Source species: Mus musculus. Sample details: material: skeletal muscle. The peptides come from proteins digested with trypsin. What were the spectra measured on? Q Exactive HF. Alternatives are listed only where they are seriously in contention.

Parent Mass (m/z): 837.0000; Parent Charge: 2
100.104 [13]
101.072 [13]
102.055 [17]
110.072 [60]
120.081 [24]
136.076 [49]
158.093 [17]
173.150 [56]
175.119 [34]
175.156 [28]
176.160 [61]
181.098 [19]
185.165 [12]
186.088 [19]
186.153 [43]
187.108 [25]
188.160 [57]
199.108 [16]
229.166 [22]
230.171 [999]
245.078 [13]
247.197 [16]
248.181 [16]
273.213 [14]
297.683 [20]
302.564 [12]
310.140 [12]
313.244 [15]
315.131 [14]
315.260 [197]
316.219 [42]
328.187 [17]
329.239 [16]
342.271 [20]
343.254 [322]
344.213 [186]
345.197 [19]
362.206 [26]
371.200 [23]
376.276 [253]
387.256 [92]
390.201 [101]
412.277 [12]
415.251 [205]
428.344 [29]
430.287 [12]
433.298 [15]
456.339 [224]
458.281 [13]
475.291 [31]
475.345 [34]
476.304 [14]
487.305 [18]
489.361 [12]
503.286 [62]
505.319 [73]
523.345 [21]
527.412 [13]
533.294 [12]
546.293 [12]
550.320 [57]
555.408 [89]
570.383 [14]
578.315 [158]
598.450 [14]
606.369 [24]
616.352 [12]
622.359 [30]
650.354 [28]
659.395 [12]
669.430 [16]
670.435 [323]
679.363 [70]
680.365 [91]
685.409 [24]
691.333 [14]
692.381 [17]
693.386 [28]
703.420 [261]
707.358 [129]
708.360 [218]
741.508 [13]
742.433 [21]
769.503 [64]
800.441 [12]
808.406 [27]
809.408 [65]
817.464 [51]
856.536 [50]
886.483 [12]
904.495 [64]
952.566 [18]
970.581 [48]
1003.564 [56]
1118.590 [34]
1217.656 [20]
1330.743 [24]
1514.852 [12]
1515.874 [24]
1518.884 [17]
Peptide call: (+229.16)-ILVDVSNPTEK(+229.16)
Confidence: 99%
PTMs: a TMT 6/10/11-plex tag on the N-terminus and a TMT 6/10/11-plex tag on K11
Explained intensity: 55%
Protein match: Metalloreductase STEAP3 (Steap3, Q8CI59)
Species: Mus musculus
Precursor neutral mass: 1671.985 Da
Stretches of unproven order: none
Peaks accounted for: 102.055 -> Imm-E | 230.171 -> cleaved tag | 315.260 -> a(1)+ | 328.187 -> int. LVD | 343.254 -> b(1)+ | 376.276 -> y(1)+ | 428.344 -> a(2)+ | 456.339 -> b(2)+ | 487.305 -> y(2)-H2O+ | 505.319 -> y(2)+ | 527.412 -> a(3)+ | 555.408 -> b(3)+ | 606.369 -> y(3)+ | 670.435 -> b(4)+ | 685.409 -> y(4)-H2O+ | 703.420 -> y(4)+ | 741.508 -> a(5)+ | 769.503 -> b(5)+ | 800.441 -> y(5)-NH3+ | 817.464 -> y(5)+ | 856.536 -> b(6)+ | 886.483 -> y(6)-H2O+ | 904.495 -> y(6)+ | 952.566 -> b(7)-H2O+ | 970.581 -> b(7)+ | 1003.564 -> y(7)+ | 1118.590 -> y(8)+ | 1217.656 -> y(9)+ | 1330.743 -> y(10)+